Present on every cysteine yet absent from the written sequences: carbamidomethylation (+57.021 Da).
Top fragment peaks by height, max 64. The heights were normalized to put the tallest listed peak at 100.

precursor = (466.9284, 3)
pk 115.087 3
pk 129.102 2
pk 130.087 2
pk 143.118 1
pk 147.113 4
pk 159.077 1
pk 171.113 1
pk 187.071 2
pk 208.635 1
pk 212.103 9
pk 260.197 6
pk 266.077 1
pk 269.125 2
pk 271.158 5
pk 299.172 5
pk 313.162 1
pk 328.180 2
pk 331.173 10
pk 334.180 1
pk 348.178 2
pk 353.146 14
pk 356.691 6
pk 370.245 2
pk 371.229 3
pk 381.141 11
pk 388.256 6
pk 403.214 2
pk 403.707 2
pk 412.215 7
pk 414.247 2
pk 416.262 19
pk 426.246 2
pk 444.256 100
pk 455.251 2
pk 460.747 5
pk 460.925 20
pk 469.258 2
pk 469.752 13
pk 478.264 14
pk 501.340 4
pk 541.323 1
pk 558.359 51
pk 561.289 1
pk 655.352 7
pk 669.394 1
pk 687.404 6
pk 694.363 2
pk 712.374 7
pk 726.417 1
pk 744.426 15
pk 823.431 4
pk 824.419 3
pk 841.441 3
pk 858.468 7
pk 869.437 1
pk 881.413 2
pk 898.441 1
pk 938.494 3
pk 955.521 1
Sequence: RSSLPNGEGLQLK - 99%
Modifications: none
Precursor error: +0.5 ppm
Observed mass: 1397.763 Da
Order not shown by the fragments: R1-S3
Marked peaks:
ion	m/z
y1-H2O	129.102
y1-NH3	130.087
internal GL-CO	143.118
y1	147.113
internal GE-CO	159.077
internal GL	171.113
internal GE	187.071
internal PN	212.103
y2	260.197
internal PNG	269.125
b5++	271.158
internal GLQ	299.172
b3-H2O	313.162
b6++	328.180
b3	331.173
b7-NH3++	348.178
b7++	356.691
y3-H2O	370.245
y3-NH3	371.229
y3	388.256
a4	416.262
b4-H2O	426.246
b4	444.256
parent-H2O+++	460.925
y9-H2O++	469.258
y9-NH3++	469.752
y9++	478.264
y4	501.340
y5	558.359
b11-H2O++	561.289
b6	655.352
y6-H2O	669.394
y6	687.404
b7-H2O	694.363
b7	712.374
y7-H2O	726.417
y7	744.426
y8-NH3	841.441
y8	858.468
b9-NH3	881.413
b9	898.441
y9-NH3	938.494
y9	955.521

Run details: Sample conditions: run type: standard. Note that fragmentation was by HCD. The sample consists of synthetic peptides.